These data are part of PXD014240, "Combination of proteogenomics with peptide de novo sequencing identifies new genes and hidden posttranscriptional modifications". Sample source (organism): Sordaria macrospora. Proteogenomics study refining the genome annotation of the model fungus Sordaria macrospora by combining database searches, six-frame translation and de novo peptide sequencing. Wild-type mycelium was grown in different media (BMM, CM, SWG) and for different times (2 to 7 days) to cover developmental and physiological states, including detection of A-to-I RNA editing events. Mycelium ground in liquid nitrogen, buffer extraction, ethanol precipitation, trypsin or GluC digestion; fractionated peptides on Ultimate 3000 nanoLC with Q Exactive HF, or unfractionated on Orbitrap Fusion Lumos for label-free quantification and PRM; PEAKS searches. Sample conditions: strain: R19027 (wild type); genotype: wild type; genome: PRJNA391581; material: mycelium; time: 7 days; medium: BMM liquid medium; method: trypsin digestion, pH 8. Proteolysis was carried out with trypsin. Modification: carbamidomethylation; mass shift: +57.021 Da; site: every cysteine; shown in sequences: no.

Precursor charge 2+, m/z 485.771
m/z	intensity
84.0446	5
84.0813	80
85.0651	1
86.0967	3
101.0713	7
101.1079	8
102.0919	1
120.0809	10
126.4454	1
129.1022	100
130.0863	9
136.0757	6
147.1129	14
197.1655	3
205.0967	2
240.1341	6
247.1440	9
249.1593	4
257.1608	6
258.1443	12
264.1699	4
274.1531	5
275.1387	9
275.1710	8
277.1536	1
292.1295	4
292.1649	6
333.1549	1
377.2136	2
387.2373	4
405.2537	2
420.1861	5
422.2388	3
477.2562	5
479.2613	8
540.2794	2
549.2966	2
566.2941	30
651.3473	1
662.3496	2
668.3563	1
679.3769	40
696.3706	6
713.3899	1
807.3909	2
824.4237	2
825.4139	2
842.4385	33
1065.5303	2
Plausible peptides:
1) KYISGFQK - 99%
Chemical formula: C46H71N11O12 | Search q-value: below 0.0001 | Protein's organism: Sordaria macrospora
Fragment matches: Imm-Q-NH3 = 84.04, Imm-K-NH3 = 84.08, Imm-L/I = 86.10, Imm-Q = 101.07, a1 = 101.11, Imm-F = 120.08, y1-H2O = 129.10, y1-NH3 = 130.09, Imm-Y = 136.08, y1 = 147.11, int GF = 205.10, y4++ = 240.13, int YI-CO = 249.16, y2-H2O = 257.16, y2-NH3 = 258.14, a2 = 264.17, b2-H2O = 274.15, b2-NH3 = 275.14, y2 = 275.17, int YI = 277.15, int SGF = 292.13, b2 = 292.16, int GFQ = 333.15, b3-H2O = 387.24, b3 = 405.25, int SGFQ = 420.19, y3 = 422.24, precursor-NH3++ = 477.26, y4 = 479.26, b5 = 549.30, y5 = 566.29, y6-NH3 = 662.35, y6 = 679.38, b6 = 696.37, b7 = 824.42, y7-NH3 = 825.41, y7 = 842.44